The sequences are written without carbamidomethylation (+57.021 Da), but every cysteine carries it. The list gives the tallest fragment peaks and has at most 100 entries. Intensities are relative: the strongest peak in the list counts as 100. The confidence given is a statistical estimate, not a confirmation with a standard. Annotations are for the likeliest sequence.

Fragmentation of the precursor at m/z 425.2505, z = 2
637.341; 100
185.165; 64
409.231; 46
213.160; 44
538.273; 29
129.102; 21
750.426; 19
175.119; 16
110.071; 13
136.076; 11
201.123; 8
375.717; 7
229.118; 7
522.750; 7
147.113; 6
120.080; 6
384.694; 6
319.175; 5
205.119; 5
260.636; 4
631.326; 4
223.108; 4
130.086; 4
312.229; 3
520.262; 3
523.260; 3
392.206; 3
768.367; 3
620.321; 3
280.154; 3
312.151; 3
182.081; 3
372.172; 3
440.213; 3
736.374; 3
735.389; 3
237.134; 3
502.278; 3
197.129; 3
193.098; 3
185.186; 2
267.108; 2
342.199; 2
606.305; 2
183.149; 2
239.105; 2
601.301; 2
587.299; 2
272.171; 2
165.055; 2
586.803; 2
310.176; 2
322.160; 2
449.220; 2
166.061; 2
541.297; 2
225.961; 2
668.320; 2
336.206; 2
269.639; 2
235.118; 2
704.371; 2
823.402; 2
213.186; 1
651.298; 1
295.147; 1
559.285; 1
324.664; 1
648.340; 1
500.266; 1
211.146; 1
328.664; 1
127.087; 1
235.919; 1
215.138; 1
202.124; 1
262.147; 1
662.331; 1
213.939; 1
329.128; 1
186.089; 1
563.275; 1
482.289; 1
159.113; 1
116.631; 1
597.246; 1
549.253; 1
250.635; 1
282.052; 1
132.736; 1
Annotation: y1 +R 175.12, y3 +PH 409.23, y4 +E 538.27, y4++ 269.64, y5 +V 637.34, y5++ 319.18, y6 +L 750.43, y6++ 375.72, b2 +VL 213.16, b3 +V 312.23, y3-NH3 392.21, y4-H2O 520.26, y4-H2O++ 260.64, y5-NH3 620.32, a2 185.17, int. VE-CO 201.12, int. VE 229.12, int. PH 235.12, immonium H 110.07, int. VE-CO isotope 202.12
Putative peptide: VLVEPHR (prob. 0.95)
Mods: none
Elemental formula: C38H64N12O10
Calculated mass: 848.4868 Da
Precursor error: -0.5 ppm
Explained intensity: 68%
Bond coverage: 5 of 6

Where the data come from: The biological source of the sample is Scophthalmus maximus. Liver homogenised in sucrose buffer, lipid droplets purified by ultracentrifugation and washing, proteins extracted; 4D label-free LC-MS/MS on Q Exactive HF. Experimental condition: material: liver lipid droplets; time: 48 hours post-injection; treatment: PBS injection (control). enzyme=trypsin. Tandem mass spectra were obtained on Q Exactive HF by means of HCD fragmentation.